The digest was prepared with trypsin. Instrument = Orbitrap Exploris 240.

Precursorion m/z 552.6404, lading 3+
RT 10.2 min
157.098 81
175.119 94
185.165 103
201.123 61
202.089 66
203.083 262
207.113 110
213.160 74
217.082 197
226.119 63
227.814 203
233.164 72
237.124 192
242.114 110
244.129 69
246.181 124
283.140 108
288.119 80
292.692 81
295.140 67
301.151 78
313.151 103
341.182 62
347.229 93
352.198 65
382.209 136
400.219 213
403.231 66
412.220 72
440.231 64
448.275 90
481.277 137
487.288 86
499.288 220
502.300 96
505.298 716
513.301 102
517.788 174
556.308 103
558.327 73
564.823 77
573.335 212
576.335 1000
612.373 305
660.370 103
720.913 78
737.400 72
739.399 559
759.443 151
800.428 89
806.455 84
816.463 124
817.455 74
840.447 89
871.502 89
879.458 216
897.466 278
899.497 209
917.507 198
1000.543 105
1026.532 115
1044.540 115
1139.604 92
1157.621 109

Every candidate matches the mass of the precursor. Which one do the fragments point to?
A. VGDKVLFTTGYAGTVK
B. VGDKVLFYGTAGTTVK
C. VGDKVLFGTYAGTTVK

Answer: C
b and y ions that find a matching peak: 11 for A, 13 for B and 17 for C.

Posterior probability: 99%
Annotation:
* 157.098 = b2
* 185.165 = VL-CO internal
* 201.123 = TV internal
* 213.160 = VL internal
* 244.129 = a3
* 246.181 = y2
* 301.151 = GDK internal
* 347.229 = y3
* 382.209 = b4-H2O
* 400.219 = b4
* 440.231 = y9-H2O++
* 448.275 = y4
* 481.277 = b5-H2O
* 487.288 = y5-H2O
* 499.288 = b5
* 505.298 = y5
* 558.327 = y6-H2O
* 576.335 = y6
* 612.373 = b6
* 739.399 = y7
* 759.443 = b7
* 816.463 = b8
* 840.447 = y8
* 879.458 = y9-H2O
* 897.466 = y9
* 899.497 = b9-H2O
* 917.507 = b9
* 1026.532 = y10-H2O
* 1044.540 = y10
* 1139.604 = y11-H2O
* 1157.621 = y11